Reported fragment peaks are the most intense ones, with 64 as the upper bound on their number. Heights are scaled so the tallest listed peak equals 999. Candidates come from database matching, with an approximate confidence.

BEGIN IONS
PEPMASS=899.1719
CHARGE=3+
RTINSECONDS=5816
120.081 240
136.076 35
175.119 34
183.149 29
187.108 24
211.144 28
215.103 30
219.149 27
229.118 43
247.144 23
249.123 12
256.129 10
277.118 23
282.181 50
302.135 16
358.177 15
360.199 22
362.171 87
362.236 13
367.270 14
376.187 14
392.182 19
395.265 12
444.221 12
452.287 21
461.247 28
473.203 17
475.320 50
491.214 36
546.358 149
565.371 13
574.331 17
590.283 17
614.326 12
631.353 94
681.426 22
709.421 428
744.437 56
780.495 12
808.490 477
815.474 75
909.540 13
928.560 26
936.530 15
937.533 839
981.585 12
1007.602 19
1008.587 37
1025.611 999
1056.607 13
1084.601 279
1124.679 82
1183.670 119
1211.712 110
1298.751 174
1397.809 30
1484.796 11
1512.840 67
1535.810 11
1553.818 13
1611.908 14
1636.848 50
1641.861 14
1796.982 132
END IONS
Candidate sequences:
  [+304.2071]-GIAYVEFVDVSSVPLAIGLTGQR	99%
Mods: a TMTpro tag on the N-terminus; Explained intensity: 95%; Backbone bonds with an ion: 21 of 22; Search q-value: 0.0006; Neutral mass: 2694.494 Da; Residues the ladder does not order: G21-Q22
Identified fragments: 120.081: Imm-F | 136.076: Imm-Y | 175.119: y_1 | 183.149: int PL-28 | 187.108: int VS | 211.144: int PL | 215.103: int VD | 219.149: int FV-28 | 229.118: int VE | 247.144: int FV | 249.123: int EF-28 | 277.118: int EF | 282.181: int PLA | 302.135: int DVS | 358.177: int VEF-18 | 360.199: y_3 | 362.171: int FVD | 362.236: b_1 | 376.187: int VEF | 392.182: int YVE | 395.265: int PLAI | 444.221: y_4-17 | 452.287: int PLAIG | 461.247: y_4 | 475.320: b_2 | 491.214: int EFVD | 546.358: b_3 | 565.371: int PLAIGL | 574.331: y_5 | 614.326: y_6-17 | 631.353: y_6 | 681.426: a_4 | 709.421: b_4 | 744.437: y_7 | 780.495: a_5 | 808.490: b_5 | 815.474: y_8 | 909.540: a_6 | 928.560: y_9 | 937.533: b_6 | 1007.602: y_10-18 | 1008.587: y_10-17 | 1025.611: y_10 | 1056.607: a_7 | 1084.601: b_7 | 1124.679: y_11 | 1183.670: b_8 | 1211.712: y_12 | 1298.751: y_13 | 1397.809: y_14 | 1484.796: b_11 | 1512.840: y_15 | 1553.818: b_12-18 | 1611.908: y_16

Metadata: Sample details: organism: Homo sapiens; strain: H1299; material: cells. Digestion: trypsin. The peptides were measured on Q Exactive HF-X.